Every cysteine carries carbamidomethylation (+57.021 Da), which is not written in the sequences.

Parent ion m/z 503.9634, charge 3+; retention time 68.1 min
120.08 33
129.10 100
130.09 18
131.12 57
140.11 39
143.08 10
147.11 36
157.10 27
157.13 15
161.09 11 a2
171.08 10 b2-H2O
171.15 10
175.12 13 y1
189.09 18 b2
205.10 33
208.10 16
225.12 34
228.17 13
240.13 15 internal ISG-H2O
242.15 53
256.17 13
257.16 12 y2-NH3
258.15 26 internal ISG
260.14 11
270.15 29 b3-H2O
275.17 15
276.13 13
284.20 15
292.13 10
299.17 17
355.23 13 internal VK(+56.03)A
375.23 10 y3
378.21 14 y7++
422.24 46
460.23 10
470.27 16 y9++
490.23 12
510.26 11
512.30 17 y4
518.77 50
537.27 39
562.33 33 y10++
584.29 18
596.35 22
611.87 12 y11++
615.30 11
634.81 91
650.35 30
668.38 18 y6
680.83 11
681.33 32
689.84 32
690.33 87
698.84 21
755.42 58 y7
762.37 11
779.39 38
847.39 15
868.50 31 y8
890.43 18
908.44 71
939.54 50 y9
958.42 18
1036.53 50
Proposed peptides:
1. STVVK(+56.03)AISGVHTVR: probable
Formula: C66H116N20O20
Mass error: +0.6 ppm
Share of listed intensity explained: 23%
Bonds covered: 10 of 13
Precursor neutral mass: 1508.868 Da

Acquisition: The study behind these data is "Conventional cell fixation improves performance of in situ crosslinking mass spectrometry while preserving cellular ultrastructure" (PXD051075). The study's record names Escherichia coli and Homo sapiens. Recorded for this sample: strain: A549; material: cells; treatment: 4% formaldehyde fixation; dose: 1 mM labeling reagent; time: 30 min labeling; medium: Ham's F-12K with 10% FBS. Protease used: trypsin. Instrument: Orbitrap Eclipse, HCD.